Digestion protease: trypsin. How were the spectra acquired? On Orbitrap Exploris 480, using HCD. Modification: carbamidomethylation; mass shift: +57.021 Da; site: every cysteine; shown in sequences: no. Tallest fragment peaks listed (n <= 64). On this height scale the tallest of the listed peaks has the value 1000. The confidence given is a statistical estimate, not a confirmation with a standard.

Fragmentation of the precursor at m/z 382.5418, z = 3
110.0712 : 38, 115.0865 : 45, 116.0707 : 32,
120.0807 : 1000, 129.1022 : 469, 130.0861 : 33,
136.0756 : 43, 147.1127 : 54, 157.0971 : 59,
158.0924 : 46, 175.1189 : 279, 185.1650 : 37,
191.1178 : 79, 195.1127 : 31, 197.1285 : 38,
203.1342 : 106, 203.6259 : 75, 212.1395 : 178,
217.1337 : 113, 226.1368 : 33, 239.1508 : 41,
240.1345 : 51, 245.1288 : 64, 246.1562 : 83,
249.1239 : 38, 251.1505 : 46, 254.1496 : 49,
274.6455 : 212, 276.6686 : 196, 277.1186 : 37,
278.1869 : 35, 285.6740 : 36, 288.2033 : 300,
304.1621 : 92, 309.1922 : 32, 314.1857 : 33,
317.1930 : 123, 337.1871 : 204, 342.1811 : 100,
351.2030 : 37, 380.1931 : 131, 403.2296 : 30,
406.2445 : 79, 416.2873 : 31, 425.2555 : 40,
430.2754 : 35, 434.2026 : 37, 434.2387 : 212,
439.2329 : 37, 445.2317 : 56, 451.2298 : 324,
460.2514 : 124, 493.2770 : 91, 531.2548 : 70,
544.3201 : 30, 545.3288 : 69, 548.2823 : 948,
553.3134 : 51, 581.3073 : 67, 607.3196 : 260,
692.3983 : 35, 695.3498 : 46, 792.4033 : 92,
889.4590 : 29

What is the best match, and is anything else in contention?
QKPNAFGVER (confidence 99%)

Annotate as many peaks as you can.
120.0807 (b(2)-H2O^2), 451.2298 (b(4)-NH3), 175.1189 (y(1)), 607.3196 (y(5)), 337.1871 (b(3)-NH3), 460.2514 (y(4)), 792.4033 (y(7)), 304.1621 (y(2)), 445.2317 (y(8)^2), 240.1345 (b(2)-NH3), 158.0924 (y(1)-NH3), 239.1508 (b(2)-H2O), 403.2296 (y(3)), 889.4590 (y(8))

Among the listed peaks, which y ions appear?
y1, y2, y3, y4, y5, y7 and y8.

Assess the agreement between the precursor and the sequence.
The calculated value is m/z 382.5402, and the resulting error is +4.1 ppm.